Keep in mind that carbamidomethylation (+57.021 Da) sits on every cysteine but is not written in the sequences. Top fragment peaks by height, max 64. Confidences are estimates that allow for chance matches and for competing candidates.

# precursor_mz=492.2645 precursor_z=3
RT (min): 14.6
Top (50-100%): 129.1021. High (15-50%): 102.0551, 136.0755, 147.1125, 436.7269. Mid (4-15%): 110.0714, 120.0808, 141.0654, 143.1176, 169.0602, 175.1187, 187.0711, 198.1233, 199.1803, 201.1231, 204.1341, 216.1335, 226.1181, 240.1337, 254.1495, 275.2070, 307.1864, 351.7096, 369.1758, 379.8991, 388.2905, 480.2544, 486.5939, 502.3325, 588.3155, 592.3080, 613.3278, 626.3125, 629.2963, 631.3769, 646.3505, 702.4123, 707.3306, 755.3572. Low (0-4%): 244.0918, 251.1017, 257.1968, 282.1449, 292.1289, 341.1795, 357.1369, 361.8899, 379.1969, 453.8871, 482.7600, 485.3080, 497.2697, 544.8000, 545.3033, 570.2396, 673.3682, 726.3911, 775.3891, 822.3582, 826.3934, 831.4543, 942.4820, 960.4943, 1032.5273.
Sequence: EGLSKEEAENLKK
P(correct): 99%
PTMs: none
Chemical formula: C62H107N17O24
Theoretical neutral mass: 1473.7675 Da
Cleavages seen: 12 of 12
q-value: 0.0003
Order taken from the database: none
Peak assignments: {"147.1125": "y1", "275.2070": "y2", "388.2905": "y3", "502.3325": "y4", "631.3769": "y5", "702.4123": "y6", "351.7096": "y6(2+)", "831.4543": "y7", "960.4943": "y8", "544.8000": "y9(2+)", "588.3155": "y10(2+)", "673.3682": "y12(2+)", "187.0711": "b2", "129.1021": "y1-H2O", "257.1968": "y2-H2O", "485.3080": "y4-NH3", "307.1864": "y5-H2O(2+)", "942.4820": "y8-H2O", "169.0602": "b2-H2O", "282.1449": "b3-H2O", "369.1758": "b4-H2O", "497.2697": "b5-H2O", "626.3125": "b6-H2O", "755.3572": "b7-H2O", "826.3934": "b8-H2O", "102.0551": "a1"}

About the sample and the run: Protease: trypsin. Data were collected on Q Exactive HF.